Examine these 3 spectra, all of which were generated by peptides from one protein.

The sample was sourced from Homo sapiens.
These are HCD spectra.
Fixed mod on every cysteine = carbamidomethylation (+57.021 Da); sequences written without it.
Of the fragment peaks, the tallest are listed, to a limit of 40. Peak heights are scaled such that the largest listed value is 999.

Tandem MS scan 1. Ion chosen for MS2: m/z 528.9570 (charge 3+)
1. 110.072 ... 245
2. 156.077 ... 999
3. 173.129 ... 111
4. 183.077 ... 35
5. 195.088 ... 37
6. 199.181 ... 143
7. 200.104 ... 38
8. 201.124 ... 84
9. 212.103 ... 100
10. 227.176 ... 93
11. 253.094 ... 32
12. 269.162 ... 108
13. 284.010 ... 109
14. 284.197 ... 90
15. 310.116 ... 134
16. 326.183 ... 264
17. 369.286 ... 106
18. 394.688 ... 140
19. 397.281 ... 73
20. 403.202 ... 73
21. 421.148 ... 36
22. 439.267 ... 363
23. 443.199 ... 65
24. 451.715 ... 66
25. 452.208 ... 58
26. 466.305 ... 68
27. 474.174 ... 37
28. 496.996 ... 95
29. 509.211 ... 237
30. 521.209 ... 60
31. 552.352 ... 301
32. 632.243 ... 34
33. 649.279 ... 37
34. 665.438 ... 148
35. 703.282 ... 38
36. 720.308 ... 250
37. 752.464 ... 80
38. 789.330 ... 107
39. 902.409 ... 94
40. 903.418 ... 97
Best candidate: AQGHDPNLSLLLGIH
Match confidence: very strong, 99%
Peak identities: y1 = 156.08 | y2 = 269.16 | y3 = 326.18 | y4 = 439.27 | y5 = 552.35 | y6 = 665.44 | y7 = 752.46 | b2 = 200.10 | b5 = 509.21 | b7 = 720.31 | b2-NH3 = 183.08 | b7-NH3 = 703.28 | b9-H2O = 902.41 | b9-H2O++ = 451.72 | b9-NH3++ = 452.21 | int(LS-CO) = 173.13 | int(GH) = 195.09 | int(LL-CO) = 199.18 | int(LS) = 201.12 | int(PN) = 212.10 | int(LL) = 227.18 | int(HD) = 253.09 | int(LLG) = 284.20 | int(GHD) = 310.12 | int(LLLG) = 397.28 | imm H = 110.07 | b9-H2O M+1 = 903.42

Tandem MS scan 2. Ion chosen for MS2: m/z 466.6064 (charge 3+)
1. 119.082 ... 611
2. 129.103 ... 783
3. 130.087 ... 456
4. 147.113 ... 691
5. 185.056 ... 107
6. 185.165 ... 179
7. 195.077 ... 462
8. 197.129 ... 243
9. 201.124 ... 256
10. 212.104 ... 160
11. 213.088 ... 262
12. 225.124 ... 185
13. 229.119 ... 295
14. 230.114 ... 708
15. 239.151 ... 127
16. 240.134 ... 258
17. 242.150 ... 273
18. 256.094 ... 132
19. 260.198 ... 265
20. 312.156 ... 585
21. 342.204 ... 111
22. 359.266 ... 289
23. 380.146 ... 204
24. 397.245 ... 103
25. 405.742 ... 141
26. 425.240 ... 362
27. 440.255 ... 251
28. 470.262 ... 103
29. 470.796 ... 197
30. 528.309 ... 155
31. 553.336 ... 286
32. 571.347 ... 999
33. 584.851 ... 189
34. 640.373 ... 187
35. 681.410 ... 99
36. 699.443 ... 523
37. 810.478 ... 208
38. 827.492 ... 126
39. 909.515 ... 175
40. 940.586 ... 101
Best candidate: TQLDLQKPDVIK
Match confidence: very strong, 99%
Peak identities: y1 = 147.11 | y2 = 260.20 | y3 = 359.27 | y5 = 571.35 | y6 = 699.44 | y7 = 827.49 | y8 = 940.59 | y8++ = 470.80 | y9++ = 528.31 | y10++ = 584.85 | b2 = 230.11 | y1-H2O = 129.10 | y1-NH3 = 130.09 | y5-H2O = 553.34 | y7-NH3 = 810.48 | y7-NH3++ = 405.74 | y11-NH3++ = 640.37 | b2-H2O = 212.10 | b2-NH3 = 213.09 | int(LD-CO) = 201.12 | int(LD) = 229.12 | int(QL) = 242.15 | int(PDV) = 312.16 | int(LDL) = 342.20 | int(PDVI) = 425.24 | int(QLDL) = 470.26

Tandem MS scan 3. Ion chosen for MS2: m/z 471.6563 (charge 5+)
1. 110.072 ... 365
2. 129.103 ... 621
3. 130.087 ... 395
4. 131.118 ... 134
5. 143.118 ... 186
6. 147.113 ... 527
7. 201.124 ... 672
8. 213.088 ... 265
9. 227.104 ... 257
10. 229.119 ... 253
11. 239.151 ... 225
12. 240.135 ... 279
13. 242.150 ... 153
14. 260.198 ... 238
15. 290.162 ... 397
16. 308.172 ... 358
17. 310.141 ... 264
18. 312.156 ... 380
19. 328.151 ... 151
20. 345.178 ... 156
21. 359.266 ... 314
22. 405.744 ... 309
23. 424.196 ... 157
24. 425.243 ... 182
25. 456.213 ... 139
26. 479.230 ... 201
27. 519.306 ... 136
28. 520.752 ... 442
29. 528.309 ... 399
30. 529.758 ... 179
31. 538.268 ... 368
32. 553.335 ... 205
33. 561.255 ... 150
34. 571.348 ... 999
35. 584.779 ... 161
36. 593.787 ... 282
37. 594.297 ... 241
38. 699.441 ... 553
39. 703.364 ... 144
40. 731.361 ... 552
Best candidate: GIHSAQHPETQLDLQKPDVIK
Match confidence: very strong, 99%
Peak identities: y1 = 147.11 | y2 = 260.20 | y3 = 359.27 | y5 = 571.35 | y6 = 699.44 | y9++ = 528.31 | b3 = 308.17 | b6 = 594.30 | b7 = 731.36 | b9++ = 479.23 | b10++ = 529.76 | b11++ = 593.79 | y1-H2O = 129.10 | y1-NH3 = 130.09 | y5-H2O = 553.34 | y7-NH3++ = 405.74 | y9-H2O++ = 519.31 | b3-H2O = 290.16 | b10-H2O++ = 520.75 | b11-H2O++ = 584.78 | a2 = 143.12 | a7 = 703.36 | int(LD-CO) = 201.12 | int(PD) = 213.09 | int(PE) = 227.10 | int(LD) = 229.12 | int(QL) = 242.15 | int(PET-H2O) = 310.14 | int(PDV) = 312.16 | int(PET) = 328.15 | int(HSAQ) = 424.20 | int(PDVI) = 425.24 | int(PETQ) = 456.21 | imm H = 110.07

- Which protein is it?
  Centrosomal protein of 85 kDa (CEP85, Q6P2H3).

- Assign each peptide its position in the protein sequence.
  AQGHDPNLSLLLGIH (695-709), GIHSAQHPETQLDLQKPDVIK (707-727), TQLDLQKPDVIK (716-727).

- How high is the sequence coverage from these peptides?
  Together they cover 33 out of 762 residues (4%).